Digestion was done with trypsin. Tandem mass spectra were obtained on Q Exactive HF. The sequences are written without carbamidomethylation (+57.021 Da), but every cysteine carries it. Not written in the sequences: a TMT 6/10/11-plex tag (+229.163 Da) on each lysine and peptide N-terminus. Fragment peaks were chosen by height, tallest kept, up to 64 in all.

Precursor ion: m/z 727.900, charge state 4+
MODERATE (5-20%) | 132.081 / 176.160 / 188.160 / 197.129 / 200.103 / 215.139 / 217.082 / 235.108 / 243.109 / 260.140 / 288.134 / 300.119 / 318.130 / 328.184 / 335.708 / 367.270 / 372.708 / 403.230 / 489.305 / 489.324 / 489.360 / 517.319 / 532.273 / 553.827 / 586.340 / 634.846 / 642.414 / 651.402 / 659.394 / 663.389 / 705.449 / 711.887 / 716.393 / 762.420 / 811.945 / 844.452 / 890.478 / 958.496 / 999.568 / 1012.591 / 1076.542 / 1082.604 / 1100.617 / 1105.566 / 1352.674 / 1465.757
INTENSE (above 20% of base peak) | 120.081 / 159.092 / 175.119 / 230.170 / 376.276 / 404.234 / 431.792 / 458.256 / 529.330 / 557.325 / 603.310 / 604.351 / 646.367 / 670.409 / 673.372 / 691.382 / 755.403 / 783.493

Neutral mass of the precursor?
The expression (m/z − 1.00728) × 4 evaluates to 2907.571 Da.

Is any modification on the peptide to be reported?
Modifications to report: none.

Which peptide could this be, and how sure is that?
GGNVLITDTWISMGQEDEKK (prob. 99%)

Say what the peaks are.
159.09 [imm W], 197.13 [internal IT-18], 215.14 [internal IT], 217.08 [internal TD], 230.17 [whole tag], 260.14 [internal TW-28], 288.13 [internal TW], 300.12 [internal TDT-18], 318.13 [internal TDT], 367.27 [y2^2+], 376.28 [y1], 431.79 [y3^2+], 458.26 [b3], 489.31 [y4^2+], 529.33 [a4], 553.83 [y5^2+], 557.33 [b4], 642.41 [a5], 646.37 [y7^2+], 670.41 [b5], 711.89 [y8^2+], 755.40 [y9^2+], 783.49 [b6], 811.95 [y10^2+], 999.57 [b8], 1082.60 [b9-18], 1100.62 [b9]

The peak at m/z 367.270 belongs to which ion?
The identity of the m/z 367.270 peak is y2^2+: the last 2 residues (KK), charge 2+.

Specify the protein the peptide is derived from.
Ornithine transcarbamylase, mitochondrial (Otc, P11725), residues 256 to 275.

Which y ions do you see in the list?
y1, y2, y3, y4, y5, y7, y8, y9 and y10.